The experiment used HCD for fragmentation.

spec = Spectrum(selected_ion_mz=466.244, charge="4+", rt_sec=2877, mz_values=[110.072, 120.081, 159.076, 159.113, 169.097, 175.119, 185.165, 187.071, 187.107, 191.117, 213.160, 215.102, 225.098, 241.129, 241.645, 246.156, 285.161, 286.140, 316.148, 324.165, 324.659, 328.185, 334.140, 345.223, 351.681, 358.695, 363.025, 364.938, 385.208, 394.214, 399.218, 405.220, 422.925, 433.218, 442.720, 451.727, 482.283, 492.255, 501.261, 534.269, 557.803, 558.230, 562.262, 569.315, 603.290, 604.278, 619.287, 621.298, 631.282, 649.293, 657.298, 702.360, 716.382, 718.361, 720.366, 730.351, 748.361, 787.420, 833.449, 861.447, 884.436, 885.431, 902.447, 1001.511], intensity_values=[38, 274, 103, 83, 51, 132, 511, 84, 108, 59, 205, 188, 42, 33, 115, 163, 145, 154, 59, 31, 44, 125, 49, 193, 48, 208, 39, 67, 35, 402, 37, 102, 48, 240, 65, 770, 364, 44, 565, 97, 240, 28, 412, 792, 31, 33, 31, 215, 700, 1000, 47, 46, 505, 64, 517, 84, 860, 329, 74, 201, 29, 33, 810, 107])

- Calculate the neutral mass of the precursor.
  From (m/z − 1.00728) × 4 we get 1860.947 Da.

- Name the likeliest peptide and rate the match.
  REFESVLVDAFSHVAR
How sure: high, 99%

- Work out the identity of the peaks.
  110.07 -> imm H, 120.08 -> imm F, 159.08 -> internal-DA-CO, 159.11 -> internal-SV-CO, 169.10 -> internal-SV-H2O, 175.12 -> y1, 185.17 -> internal-VL-CO, 187.07 -> internal-DA, 187.11 -> internal-SV, 213.16 -> internal-VL, 215.10 -> internal-VD, 225.10 -> internal-SH, 241.65 -> y4++, 246.16 -> y2, 285.16 -> y5++, 286.14 -> internal-VDA, 316.15 -> b5-H2O++, 324.17 -> internal-SHV, 328.19 -> internal-LVD, 334.14 -> internal-DAF, 345.22 -> y3, 358.70 -> y6++, 385.21 -> y7-H2O++, 394.21 -> y7++, 433.22 -> b3, 442.72 -> y8-H2O++, 451.73 -> y8++, 482.28 -> y4, 492.26 -> y9-H2O++, 501.26 -> y9++, 534.27 -> a4, 557.80 -> y10++, 562.26 -> b4, 569.32 -> y5, 621.30 -> a5, 631.28 -> b5-H2O, 649.29 -> b5, 716.38 -> y6, 720.37 -> a6, 730.35 -> b6-H2O, 748.36 -> b6, 787.42 -> y7, 833.45 -> a7, 861.45 -> b7, 884.44 -> y8-H2O, 902.45 -> y8, 1001.51 -> y9

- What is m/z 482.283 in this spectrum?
  The ion at m/z 482.283 is y4, corresponding to the last 4 residues (HVAR), charge 1+.

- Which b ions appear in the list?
  b3, b4, b5, b6 and b7.

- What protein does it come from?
  Regulation of nuclear pre-mRNA domain-containing protein 1B (RPRD1B, Q9NQG5), residues 79 to 94.